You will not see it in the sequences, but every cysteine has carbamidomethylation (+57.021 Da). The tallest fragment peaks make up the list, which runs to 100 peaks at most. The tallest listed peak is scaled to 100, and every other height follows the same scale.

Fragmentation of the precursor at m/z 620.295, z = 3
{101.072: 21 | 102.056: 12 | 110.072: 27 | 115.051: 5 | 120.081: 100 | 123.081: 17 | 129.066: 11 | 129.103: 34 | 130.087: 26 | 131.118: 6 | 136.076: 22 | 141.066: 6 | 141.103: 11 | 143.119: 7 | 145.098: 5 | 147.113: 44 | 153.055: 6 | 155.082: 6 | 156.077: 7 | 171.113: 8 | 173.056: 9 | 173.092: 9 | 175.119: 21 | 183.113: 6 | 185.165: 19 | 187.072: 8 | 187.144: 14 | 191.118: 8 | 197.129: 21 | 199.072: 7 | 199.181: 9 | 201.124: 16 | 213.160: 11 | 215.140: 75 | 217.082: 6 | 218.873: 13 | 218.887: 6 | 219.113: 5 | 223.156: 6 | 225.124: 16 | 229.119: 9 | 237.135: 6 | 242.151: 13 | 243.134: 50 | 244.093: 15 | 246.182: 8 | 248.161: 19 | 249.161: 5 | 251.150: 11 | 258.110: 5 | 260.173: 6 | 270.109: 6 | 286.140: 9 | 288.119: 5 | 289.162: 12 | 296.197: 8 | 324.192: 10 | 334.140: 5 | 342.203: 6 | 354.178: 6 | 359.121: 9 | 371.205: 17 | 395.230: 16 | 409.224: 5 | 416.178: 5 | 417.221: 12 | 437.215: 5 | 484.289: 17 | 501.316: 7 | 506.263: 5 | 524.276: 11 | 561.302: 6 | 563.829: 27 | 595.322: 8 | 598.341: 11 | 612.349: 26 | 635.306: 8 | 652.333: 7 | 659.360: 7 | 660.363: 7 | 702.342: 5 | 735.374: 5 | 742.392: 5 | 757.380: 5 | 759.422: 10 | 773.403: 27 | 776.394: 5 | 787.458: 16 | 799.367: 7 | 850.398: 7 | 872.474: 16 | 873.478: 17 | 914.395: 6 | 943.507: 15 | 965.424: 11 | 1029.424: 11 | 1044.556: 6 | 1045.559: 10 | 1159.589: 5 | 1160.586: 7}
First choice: K[GG]QIQFADDM[Oxidation]QEFTK, 0.99
Mods: a diglycine remnant of ubiquitin on K1 and oxidation on M9 | Calculated monoisotopic mass: 1857.8567 Da | Share of listed intensity explained: 34% | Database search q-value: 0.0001 | Protein: S-adenosylhomocysteine hydrolase-like protein 1 (AHCYL1, O43865) | Position in protein: 40-53 | Neutral mass: 1857.863 Da
Fragment ions: imm F = 120.08 | y1 = 147.11 | y1-18 = 129.10 | b4 = 612.35 | y1-17 = 130.09 | imm Q = 101.07 | y2 = 248.16 | b2 = 371.21 | b3 = 484.29 | y3 = 395.23 | imm E = 102.06 | y8 = 1029.42 | y8-64 = 965.42 | y4 = 524.28 | b5 = 759.42 | y5-17 = 635.31 | b4-17 = 595.32 | y5 = 652.33 | y7-64 = 850.40 | y6 = 799.37 | b2-17 = 354.18 | y7 = 914.40 | y6-64 = 735.37 | y4-18 = 506.26 | b5-17 = 742.39 | FAD internal = 334.14

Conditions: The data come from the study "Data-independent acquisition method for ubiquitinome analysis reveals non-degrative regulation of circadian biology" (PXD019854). The sample was taken from Homo sapiens. Sample conditions: strain: U2OS; material: cells; treatment: MG132 (proteasome inhibitor); dose: 10 µM; time: 4 h; medium: DMEM with 10% fetal bovine serum; extract: diGly (K-ε-GG) antibody enrichment; fraction: pool P1. The protease here was trypsin. Which instrument and fragmentation? Q Exactive and HCD.